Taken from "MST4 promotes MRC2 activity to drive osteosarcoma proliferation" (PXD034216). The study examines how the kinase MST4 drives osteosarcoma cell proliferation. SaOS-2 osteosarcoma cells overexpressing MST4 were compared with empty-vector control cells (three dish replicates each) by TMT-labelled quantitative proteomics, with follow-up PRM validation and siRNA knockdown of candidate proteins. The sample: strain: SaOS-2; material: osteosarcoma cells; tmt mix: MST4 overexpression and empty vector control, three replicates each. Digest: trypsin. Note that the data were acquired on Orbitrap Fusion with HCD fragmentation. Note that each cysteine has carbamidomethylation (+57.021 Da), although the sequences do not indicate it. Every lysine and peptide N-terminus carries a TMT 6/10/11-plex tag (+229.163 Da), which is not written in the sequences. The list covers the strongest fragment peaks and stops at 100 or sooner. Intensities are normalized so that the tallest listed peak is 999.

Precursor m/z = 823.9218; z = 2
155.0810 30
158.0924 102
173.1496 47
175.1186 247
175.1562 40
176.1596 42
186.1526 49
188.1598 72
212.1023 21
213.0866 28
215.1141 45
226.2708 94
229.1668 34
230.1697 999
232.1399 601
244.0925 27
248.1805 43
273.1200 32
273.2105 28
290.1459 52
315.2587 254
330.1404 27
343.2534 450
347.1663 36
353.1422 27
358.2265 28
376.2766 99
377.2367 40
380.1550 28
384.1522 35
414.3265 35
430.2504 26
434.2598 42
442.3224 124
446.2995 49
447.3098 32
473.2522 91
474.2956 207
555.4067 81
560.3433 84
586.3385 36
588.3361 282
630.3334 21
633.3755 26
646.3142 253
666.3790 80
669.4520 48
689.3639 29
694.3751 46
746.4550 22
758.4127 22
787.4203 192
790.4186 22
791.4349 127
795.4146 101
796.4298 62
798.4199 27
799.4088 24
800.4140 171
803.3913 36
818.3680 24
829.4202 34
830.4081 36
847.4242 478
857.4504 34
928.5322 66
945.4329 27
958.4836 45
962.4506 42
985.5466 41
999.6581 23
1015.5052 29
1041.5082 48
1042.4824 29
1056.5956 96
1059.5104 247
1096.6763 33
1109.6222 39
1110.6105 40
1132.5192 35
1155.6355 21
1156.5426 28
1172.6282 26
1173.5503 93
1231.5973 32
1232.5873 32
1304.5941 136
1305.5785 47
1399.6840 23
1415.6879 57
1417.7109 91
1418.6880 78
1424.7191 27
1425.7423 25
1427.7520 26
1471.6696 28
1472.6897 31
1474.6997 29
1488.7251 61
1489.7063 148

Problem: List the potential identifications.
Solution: {"LMNPDGTTLQDGR": "99%"}

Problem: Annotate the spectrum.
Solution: y1 +R at 175.12 | y2 +G at 232.14 | y3 +D at 347.17 | y6 +TLQ at 689.36 | y8 +GT at 847.42 | y9 +D at 962.45 | y10 +P at 1059.51 | y11 +N at 1173.55 | y12 +M at 1304.59 | b1 +L at 343.25 | b2 +M at 474.30 | b3 +N at 588.34 | b5 +PD at 800.41 | b6 +G at 857.45 | b7 +T at 958.48 | b9 +TL at 1172.63 | b11 +QD at 1415.69 | y1-NH3 at 158.09 | y2-NH3 at 215.11 | y3-NH3 at 330.14 | y8-H2O at 829.42 | y8-NH3 at 830.41 | y9-NH3 at 945.43 | y10-NH3 at 1042.48 | b8-H2O at 1041.51 | a1 at 315.26 | a2 at 446.30 | a3 at 560.34 | NP internal at 212.10 | PD internal at 213.09 | QD internal at 244.09 | NPDG internal at 384.15 | intact tag at 230.17

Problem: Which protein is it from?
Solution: Dedicator of cytokinesis protein 5 (DOCK5, Q9H7D0), residues 554 to 566.

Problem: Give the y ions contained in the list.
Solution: y1, y2, y3, y6, y8, y9, y10, y11 and y12.